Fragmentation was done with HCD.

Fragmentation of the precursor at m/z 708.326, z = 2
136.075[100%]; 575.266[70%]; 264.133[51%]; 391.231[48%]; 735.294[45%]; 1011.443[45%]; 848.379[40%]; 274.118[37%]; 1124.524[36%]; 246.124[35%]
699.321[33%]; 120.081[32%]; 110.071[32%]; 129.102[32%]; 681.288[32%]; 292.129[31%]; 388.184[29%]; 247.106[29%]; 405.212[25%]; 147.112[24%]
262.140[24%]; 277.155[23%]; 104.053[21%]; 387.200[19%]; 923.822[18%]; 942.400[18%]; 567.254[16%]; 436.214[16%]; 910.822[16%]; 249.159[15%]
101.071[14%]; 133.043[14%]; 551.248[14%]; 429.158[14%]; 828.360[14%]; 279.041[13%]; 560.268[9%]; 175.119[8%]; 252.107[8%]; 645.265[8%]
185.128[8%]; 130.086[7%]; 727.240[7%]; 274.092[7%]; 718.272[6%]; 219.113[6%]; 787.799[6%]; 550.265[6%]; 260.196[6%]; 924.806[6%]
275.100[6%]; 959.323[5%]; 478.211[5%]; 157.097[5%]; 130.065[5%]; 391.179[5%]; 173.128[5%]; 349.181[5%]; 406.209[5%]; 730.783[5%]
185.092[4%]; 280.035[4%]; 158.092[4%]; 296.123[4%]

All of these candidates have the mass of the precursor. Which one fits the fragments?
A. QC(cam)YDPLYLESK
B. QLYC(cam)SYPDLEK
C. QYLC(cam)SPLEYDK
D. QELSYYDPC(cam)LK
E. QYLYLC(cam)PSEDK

Select E (QYLYLC(cam)PSEDK). For the b and y ions, the match counts are 1 for A, 3 for B, 6 for C, 2 for D and 11 for E.

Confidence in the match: 99%
Marked peaks: 101.071 (a1); 129.102 (y1-H2O); 130.086 (y1-NH3); 133.043 (imm(C(cam))); 136.075 (imm(Y)); 147.112 (y1); 157.097 (int(PS-CO)); 185.092 (int(PS)); 249.159 (int(YL-CO)); 262.140 (y2); 264.133 (a2); 274.118 (b2-H2O); 275.100 (b2-NH3); 277.155 (int(YL)); 292.129 (b2); 387.200 (b3-H2O); 388.184 (b3-NH3); 391.179 (y3); 405.212 (b3); 429.158 (int(PSED)); 478.211 (y4); 550.265 (b4-H2O); 551.248 (b4-NH3); 575.266 (y5); 699.321 (prec-H2O^2+); 718.272 (y6-NH3); 735.294 (y6); 848.379 (y7); 1011.443 (y8); 1124.524 (y9)